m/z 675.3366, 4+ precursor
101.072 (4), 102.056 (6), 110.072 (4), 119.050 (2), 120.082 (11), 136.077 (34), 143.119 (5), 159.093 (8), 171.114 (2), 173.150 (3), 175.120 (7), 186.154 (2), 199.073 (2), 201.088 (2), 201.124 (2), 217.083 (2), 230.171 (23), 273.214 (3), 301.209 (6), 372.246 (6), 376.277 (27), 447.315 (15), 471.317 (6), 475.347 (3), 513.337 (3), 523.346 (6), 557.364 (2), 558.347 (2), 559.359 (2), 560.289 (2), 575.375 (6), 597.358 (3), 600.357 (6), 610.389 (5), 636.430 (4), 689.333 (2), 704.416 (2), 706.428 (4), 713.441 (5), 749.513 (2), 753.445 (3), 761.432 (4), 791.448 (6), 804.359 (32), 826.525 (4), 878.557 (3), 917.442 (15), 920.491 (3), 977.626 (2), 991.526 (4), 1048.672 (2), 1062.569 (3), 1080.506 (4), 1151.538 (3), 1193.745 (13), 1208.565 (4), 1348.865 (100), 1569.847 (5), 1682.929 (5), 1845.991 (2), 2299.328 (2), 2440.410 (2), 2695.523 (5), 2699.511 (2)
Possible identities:
1) [+229.1629]-ENSEDIYAGIEWAAESEQAK[+229.1629] | confident, 99%
Modifications: a TMT 6/10/11-plex tag on the N-terminus and a TMT 6/10/11-plex tag on K20
Monoisotopic mass: 2697.3176 Da
Mass error: -0.1 ppm
Organism: Cupriavidus necator
Annotation: {"y1+": 376.277, "y2+": 447.315, "y3+": 575.375, "y4+": 704.416, "y5+": 791.448, "y6+": 920.491, "y7+": 991.526, "y8+": 1062.569, "b3+": 560.289, "b4+": 689.333, "b5+": 804.359, "b6+": 917.442, "b7+": 1080.506, "b8+": 1151.538, "b9+": 1208.565, "y3-H2O+": 557.364, "y3-NH3+": 558.347, "Q immonium": 101.072, "E immonium": 102.056, "Y immonium": 136.077, "W immonium": 159.093, "tag ion": 230.171}

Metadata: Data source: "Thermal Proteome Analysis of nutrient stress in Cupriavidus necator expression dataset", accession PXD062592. The sample analysed here came from Cupriavidus necator H16. Conditions of this sample: strain: H16; material: cells. The protein sample was treated with trypsin for digestion. The experiment used Q Exactive as its mass spectrometer. Processing: isotope clusters collapsed and converted to charge 1; other peaks left as measured.